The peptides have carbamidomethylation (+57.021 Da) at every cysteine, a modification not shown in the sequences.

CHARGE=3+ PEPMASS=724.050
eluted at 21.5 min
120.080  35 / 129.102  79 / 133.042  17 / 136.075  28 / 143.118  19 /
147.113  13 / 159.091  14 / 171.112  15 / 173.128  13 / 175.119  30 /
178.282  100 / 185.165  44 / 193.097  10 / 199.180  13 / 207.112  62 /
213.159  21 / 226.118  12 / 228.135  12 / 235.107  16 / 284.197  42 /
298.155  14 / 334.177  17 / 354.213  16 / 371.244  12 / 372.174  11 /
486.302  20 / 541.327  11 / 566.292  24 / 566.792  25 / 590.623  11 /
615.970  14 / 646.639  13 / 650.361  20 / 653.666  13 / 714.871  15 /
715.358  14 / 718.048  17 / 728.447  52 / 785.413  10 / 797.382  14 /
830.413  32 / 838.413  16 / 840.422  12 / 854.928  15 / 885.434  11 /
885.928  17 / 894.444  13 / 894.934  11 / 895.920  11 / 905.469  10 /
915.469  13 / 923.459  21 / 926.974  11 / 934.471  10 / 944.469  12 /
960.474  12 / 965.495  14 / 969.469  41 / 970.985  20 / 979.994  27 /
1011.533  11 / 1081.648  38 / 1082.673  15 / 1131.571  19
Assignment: GLLVQSCDSEPAGKPLFPVR
Est. probability: 90%
Close rivals: -
PTMs: only the fixed ones | Elemental formula: C96H156N26O29S | Monoisotopic mass: 2169.1252 Da | Bonds covered: 8 of 19 | Protein match: 8-oxo-dGDP phosphatase NUDT18 (Nudt18, Q3U2V3) | Species: Mus musculus
Marked peaks:
* 120.080 = immonium F
* 133.042 = immonium C(cam)
* 143.118 = a2
* 171.112 = b2
* 175.119 = y1
* 226.118 = internal-PAG
* 284.197 = b3
* 354.213 = y3-NH3
* 371.244 = y3
* 541.327 = y10^2
* 718.048 = precursor-H2O^3
* 728.447 = y6
* 830.413 = y15^2
* 885.434 = y16-H2O^2
* 885.928 = y16-NH3^2
* 894.444 = y16^2
* 1081.648 = y10

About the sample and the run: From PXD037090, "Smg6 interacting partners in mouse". The sample is from Mus musculus. Digestion protease: trypsin. Instrument = LTQ Orbitrap Elite; fragmentation = HCD.